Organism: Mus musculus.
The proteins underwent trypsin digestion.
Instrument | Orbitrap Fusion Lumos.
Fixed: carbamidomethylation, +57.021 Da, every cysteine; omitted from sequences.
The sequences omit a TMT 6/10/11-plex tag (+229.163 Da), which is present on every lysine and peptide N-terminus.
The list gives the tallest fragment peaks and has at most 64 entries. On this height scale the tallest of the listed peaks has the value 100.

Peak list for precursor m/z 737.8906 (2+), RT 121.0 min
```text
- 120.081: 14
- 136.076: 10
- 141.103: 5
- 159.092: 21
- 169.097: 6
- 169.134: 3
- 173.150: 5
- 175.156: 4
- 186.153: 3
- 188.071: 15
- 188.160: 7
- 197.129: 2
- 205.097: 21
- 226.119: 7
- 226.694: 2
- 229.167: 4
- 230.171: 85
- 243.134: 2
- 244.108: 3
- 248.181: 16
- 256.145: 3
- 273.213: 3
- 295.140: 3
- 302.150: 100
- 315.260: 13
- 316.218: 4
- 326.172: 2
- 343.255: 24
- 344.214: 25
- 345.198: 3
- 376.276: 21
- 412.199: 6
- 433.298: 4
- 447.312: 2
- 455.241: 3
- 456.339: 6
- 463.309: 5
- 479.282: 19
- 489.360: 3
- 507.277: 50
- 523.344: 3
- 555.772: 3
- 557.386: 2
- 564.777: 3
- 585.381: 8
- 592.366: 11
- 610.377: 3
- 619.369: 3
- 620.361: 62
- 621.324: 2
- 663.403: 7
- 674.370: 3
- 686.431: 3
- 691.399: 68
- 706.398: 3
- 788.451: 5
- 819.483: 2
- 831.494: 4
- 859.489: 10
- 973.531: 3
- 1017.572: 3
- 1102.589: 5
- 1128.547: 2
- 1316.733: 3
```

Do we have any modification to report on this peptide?
Negative.

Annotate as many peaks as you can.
[(302.15, "y2"), (230.17, "tag ion"), (691.40, "b4"), (620.36, "b3"), (507.28, "b2"), (344.21, "b1"), (159.09, "imm W"), (205.10, "y1"), (479.28, "a2"), (592.37, "a3"), (859.49, "b6"), (136.08, "imm Y"), (663.40, "a4"), (226.12, "GAP internal"), (412.20, "y4-H2O"), (169.10, "AP internal"), (141.10, "AP-CO internal"), (1102.59, "b8"), (788.45, "b5"), (831.49, "a6"), (316.22, "a1"), (244.11, "WG internal"), (674.37, "b4-NH3")]

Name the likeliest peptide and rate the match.
1. NYLAPAWGAPW 99%

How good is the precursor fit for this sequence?
Calculated m/z 737.8877 implies an error of +4.0 ppm.